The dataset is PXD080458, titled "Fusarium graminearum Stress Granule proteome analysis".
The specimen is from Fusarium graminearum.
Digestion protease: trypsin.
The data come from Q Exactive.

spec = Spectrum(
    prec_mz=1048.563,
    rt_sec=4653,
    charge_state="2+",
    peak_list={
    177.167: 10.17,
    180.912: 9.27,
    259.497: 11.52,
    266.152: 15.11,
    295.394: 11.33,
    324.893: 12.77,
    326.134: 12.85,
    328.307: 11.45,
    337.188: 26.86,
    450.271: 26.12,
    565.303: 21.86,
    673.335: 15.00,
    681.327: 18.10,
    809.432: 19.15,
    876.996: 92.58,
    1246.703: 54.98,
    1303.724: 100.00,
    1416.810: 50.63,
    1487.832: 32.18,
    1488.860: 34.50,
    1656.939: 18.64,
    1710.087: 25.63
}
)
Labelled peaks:
565.303  y5
809.432  y7
1246.703  y11
1303.724  y12
1416.810  y13
1487.832  y14
876.996  y17++
326.134  b3-H2O
266.152  internal PPA
337.188  internal PPAA
450.271  internal PPAAL
Plausible peptides:
#1 EVDPPAALGPNLIMLFATAR | highly likely, 90%
Modifications: none
Elemental formula: C95H154N24O27S
Theoretical neutral mass: 2095.1136 Da
Explained intensity: 72%
Precursor neutral mass: 2095.111 Da
Residues the ladder does not order: E1-D3, P4-A6, P10-I13, M14-L15, F16-R20